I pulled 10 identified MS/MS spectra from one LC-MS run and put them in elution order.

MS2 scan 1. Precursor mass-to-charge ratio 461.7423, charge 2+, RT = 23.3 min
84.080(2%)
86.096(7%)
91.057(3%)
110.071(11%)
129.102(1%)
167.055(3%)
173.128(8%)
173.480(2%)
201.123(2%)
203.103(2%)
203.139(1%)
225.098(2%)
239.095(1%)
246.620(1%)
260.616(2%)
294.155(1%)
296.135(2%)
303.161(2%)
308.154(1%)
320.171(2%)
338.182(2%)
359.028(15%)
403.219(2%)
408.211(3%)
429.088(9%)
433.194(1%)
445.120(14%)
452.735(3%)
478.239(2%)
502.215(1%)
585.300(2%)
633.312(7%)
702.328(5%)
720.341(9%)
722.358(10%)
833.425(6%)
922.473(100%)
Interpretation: SLHSAHSLA 0.99
Ion assignments: 86.096: imm. L/I, 110.071: imm. H, 173.128: a2+, 201.123: b2+, 203.139: y2+, 296.135: int(HSA), 308.154: b6-H2O++, 320.171: b3-H2O+, 338.182: b3+, 408.211: b8-H2O++, 433.194: int(HSAH), 452.735: precursor-H2O++, 478.239: b5-H2O+, 585.300: y6+, 633.312: b6+, 702.328: b7-H2O+, 720.341: b7+, 722.358: y7+, 833.425: b8+, 922.473: precursor+

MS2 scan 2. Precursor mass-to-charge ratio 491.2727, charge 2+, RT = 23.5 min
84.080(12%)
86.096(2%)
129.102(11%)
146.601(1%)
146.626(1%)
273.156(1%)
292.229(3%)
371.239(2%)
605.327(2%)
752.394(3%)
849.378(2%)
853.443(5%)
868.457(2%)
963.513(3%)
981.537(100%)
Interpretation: KTFSGKSNL 0.90
Ion assignments: 84.080: imm. K-NH3, 86.096: imm. L/I, 605.327: y6+, 752.394: y7+, 853.443: y8+, 981.537: precursor+

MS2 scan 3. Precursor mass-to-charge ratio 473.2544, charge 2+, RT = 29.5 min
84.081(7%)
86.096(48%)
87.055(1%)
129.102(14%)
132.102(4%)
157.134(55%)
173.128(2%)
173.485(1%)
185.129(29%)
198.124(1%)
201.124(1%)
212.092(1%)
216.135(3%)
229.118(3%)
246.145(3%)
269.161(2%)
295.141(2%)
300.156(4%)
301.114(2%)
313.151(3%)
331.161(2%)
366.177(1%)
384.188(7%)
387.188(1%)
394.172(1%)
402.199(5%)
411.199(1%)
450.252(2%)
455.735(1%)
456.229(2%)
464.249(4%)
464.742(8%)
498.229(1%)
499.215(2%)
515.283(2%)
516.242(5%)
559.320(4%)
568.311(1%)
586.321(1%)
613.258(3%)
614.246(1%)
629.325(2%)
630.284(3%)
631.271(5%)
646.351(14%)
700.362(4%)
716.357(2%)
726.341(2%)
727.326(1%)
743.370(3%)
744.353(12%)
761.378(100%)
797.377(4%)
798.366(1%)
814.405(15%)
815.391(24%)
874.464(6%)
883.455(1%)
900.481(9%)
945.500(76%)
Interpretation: ALDSKANNL 0.99
Ion assignments: 84.081: imm. K-NH3, 86.096: imm. L/I, 87.055: imm. N, 132.102: y1+, 157.134: a2+, 185.129: b2+, 198.124: int(SK-H2O), 216.135: int(SK), 229.118: y2-NH3+, 246.145: y2+, 300.156: b3+, 313.151: int(DSK-H2O), 331.161: int(DSK), 387.188: b4+, 402.199: int(DSKA), 464.249: precursor-H2O++, 464.742: precursor-NH3++, 515.283: b5+, 559.320: y5+, 568.311: b6-H2O+, 586.321: b6+, 629.325: y6-NH3+, 646.351: y6+, 700.362: b7+, 743.370: y7-H2O+, 744.353: y7-NH3+, 761.378: y7+, 797.377: b8-NH3+, 814.405: b8+, 874.464: y8+, 945.500: precursor+

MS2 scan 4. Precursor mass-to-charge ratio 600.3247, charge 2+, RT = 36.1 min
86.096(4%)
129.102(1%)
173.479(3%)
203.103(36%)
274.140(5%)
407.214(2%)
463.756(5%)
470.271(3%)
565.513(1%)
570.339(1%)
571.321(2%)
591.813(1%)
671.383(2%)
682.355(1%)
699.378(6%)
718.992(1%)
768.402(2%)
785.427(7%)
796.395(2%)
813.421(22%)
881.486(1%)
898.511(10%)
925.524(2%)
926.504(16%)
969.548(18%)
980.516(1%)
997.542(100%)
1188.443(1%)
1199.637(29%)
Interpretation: RLAETQNIAPS 0.99
Ion assignments: 86.096: imm. L/I, 203.103: y2+, 274.140: y3+, 407.214: b7++, 463.756: b8++, 470.271: b4+, 571.321: b5+, 591.813: precursor-NH3++, 671.383: a6+, 682.355: b6-NH3+, 699.378: b6+, 785.427: a7+, 796.395: b7-NH3+, 813.421: b7+, 898.511: a8+, 926.504: b8+, 969.548: a9+, 980.516: b9-NH3+, 997.542: b9+, 1199.637: precursor+

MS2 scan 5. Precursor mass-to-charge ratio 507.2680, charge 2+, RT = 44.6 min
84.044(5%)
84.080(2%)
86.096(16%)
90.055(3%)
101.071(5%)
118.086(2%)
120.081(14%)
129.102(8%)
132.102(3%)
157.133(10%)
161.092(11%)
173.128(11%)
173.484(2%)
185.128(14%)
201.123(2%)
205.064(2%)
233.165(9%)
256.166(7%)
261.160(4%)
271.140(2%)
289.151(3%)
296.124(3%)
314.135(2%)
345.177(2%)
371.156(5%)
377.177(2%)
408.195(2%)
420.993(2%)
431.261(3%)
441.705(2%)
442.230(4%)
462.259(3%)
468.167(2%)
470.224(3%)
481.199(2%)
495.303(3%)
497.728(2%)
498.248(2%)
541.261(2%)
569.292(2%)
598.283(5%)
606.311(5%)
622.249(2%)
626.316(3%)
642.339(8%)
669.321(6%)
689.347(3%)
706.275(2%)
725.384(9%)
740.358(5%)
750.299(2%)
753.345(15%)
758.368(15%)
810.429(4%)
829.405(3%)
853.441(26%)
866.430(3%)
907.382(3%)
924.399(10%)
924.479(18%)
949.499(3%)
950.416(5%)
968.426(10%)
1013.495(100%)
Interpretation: ALAPSEGVQAA 0.99
Ion assignments: 84.044: imm. E-H2O, 86.096: imm. L/I, 90.055: y1+, 101.071: imm. Q, 157.133: a2+, 161.092: y2+, 185.128: b2+, 256.166: b3+, 271.140: y3-H2O+, 289.151: y3+, 296.124: int(PSE-H2O), 314.135: int(PSE), 371.156: int(PSEG), 470.224: int(PSEGV), 569.292: b6+, 598.283: int(PSEGVQ), 626.316: b7+, 725.384: b8+, 740.358: y8-H2O+, 758.368: y8+, 829.405: y9+, 853.441: b9+, 924.479: b10+
Likely interfering peptide: FLM[Oxidation]GSSKDL, charge 2, m/z 507.25; its peaks: 132.102: y1+, 261.160: b2+, 408.195: b3+, 462.259: y4+, 606.311: y6+, 753.345: y7+, 866.430: y8+

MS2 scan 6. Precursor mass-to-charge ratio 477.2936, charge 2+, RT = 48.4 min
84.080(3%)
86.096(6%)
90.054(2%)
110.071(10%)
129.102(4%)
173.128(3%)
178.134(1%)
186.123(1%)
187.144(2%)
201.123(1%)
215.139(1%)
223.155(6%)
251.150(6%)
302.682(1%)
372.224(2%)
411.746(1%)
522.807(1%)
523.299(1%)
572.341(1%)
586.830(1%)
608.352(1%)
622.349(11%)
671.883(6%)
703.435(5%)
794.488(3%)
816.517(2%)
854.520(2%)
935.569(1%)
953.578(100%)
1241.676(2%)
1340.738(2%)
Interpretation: HLSGKVSLL 0.99
Ion assignments: 84.080: imm. K-NH3, 86.096: imm. L/I, 110.071: imm. H, 223.155: a2+, 251.150: b2+, 302.682: b6-H2O++, 372.224: int(SGKV), 411.746: b8++, 523.299: b5+, 703.435: y7+, 816.517: y8+, 953.578: precursor+

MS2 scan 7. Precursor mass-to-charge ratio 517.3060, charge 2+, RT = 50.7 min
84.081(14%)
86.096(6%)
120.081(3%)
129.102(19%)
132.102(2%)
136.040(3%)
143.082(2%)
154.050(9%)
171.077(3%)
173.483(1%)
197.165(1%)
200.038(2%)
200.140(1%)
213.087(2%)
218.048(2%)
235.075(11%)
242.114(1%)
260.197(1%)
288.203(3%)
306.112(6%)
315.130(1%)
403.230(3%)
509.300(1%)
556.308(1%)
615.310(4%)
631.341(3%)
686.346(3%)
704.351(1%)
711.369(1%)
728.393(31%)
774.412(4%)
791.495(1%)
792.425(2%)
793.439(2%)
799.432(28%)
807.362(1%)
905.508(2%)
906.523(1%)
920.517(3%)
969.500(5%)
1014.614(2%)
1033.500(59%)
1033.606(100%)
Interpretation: KLAQDAFKI 0.90
Ion assignments: 84.081: imm. K-NH3, 86.096: imm. L/I, 120.081: imm. F, 132.102: y1+, 260.197: y2+, 556.308: b5+, 774.412: b7+, 792.425: y7+, 905.508: y8+, 1033.606: precursor+

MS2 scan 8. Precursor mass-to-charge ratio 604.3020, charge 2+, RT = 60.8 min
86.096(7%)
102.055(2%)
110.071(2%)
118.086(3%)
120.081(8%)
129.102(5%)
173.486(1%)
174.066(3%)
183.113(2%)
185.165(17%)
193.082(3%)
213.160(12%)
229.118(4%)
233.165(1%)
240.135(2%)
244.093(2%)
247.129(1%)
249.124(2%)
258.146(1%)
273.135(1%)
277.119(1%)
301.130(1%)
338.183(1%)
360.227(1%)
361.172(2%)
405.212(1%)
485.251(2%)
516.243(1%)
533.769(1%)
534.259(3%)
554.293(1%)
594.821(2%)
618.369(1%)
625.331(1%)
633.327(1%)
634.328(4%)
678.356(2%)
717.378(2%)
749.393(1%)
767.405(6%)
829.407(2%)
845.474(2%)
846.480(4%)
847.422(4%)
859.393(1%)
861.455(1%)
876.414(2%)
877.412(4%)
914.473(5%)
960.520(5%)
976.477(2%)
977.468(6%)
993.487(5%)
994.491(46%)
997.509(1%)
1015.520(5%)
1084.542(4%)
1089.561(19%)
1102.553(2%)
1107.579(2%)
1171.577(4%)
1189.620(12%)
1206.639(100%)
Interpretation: SLHSLSAAFTSS 0.90
Ion assignments: 86.096: imm. L/I, 110.071: imm. H, 120.081: imm. F, 183.113: b2-H2O+, 193.082: y2+, 338.183: b3+, 625.331: b6+, 678.356: b7-H2O+, 749.393: b8-H2O+, 767.405: b8+, 914.473: b9+, 997.509: b10-H2O+, 1015.520: b10+, 1084.542: b11-H2O+, 1102.553: b11+
Likely interfering peptide: VLFEKEVNEV, charge 2, m/z 603.32; its peaks: 118.086: y1+, 213.160: b2+, 247.129: y2+, 360.227: b3+, 361.172: y3+, 717.378: y6+, 845.474: b7+, 993.487: y8+

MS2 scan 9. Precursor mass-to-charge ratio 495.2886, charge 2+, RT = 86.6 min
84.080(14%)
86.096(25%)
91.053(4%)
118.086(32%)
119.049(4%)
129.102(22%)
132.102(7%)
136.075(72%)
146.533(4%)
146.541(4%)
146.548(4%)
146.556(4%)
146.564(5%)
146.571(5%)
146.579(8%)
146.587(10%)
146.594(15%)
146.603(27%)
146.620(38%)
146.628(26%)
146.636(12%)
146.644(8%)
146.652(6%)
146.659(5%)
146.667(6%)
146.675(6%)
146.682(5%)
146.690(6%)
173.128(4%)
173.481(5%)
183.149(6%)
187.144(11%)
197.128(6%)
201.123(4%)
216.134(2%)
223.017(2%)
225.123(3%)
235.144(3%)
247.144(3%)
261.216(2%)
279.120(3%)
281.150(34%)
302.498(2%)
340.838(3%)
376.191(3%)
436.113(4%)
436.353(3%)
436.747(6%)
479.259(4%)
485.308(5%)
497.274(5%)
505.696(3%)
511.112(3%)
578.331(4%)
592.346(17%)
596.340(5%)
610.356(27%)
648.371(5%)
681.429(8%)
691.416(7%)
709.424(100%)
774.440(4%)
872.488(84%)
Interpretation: [Gln->pyro-Glu]-QLGSKLVYV 0.98
Ion assignments: 84.080: imm. K-NH3, 86.096: imm. L/I, 118.086: y1+, 136.075: imm. Y, 197.128: a2+, 216.134: int(SK), 225.123: b2+, 281.150: y2+, 436.747: b8++, 479.259: b5-H2O+, 497.274: b5+, 592.346: b6-H2O+, 610.356: b6+, 681.429: a7+, 691.416: b7-H2O+, 709.424: b7+, 872.488: b8+

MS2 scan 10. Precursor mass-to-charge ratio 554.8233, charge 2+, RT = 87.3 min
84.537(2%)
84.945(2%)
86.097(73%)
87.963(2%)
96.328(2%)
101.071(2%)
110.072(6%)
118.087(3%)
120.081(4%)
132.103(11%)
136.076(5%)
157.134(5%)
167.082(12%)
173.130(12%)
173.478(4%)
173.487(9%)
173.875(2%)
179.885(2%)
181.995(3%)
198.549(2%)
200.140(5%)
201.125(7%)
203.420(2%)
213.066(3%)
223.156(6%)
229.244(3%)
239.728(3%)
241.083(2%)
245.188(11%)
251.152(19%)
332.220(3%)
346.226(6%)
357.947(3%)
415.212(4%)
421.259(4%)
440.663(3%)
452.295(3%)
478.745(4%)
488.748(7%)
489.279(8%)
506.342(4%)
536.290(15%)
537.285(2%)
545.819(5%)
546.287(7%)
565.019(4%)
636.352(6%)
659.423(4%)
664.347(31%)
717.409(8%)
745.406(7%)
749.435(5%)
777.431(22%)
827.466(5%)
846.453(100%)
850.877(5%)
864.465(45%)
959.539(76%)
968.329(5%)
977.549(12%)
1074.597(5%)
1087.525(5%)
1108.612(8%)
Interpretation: HLLGDQISLL 0.99
Ion assignments: 86.097: imm. L/I, 101.071: imm. Q, 110.072: imm. H, 132.103: y1+, 173.130: int(IS-CO), 201.125: int(IS), 223.156: a2+, 245.188: y2+, 251.152: b2+, 332.220: y3+, 346.226: b3-H2O+, 421.259: b4+, 489.279: b9++, 536.290: b5+, 545.819: precursor-H2O++, 636.352: a6+, 664.347: b6+, 749.435: a7+, 777.431: b7+, 846.453: b8-H2O+, 864.465: b8+, 959.539: b9-H2O+, 977.549: b9+

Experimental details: Sample organism: Homo sapiens. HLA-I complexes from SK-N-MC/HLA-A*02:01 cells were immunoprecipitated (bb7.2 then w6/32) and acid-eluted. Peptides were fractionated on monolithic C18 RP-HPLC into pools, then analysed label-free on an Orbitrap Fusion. The peptides were measured without protease digestion. Analysis was carried out on Orbitrap Fusion.